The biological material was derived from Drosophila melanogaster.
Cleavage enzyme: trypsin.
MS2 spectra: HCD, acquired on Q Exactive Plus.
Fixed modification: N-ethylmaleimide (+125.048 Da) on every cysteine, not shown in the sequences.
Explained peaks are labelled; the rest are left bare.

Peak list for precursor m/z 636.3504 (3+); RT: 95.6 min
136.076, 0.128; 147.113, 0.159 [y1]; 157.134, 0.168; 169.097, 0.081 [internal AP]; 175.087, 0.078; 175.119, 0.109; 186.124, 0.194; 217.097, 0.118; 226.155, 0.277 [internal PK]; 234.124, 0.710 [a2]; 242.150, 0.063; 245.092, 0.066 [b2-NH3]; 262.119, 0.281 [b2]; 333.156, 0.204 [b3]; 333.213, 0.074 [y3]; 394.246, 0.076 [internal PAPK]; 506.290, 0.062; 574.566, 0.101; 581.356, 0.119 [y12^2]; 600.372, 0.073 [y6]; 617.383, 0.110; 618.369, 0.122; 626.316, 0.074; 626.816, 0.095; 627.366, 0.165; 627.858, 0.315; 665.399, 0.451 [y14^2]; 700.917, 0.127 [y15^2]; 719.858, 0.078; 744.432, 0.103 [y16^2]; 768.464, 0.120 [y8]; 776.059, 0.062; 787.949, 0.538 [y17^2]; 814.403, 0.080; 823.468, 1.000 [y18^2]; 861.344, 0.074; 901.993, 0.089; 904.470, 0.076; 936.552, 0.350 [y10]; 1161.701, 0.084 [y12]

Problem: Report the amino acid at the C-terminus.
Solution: K (lysine).

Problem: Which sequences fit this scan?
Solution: NFASSAPAPKPAPAPAVSVK
Est. probability: 99%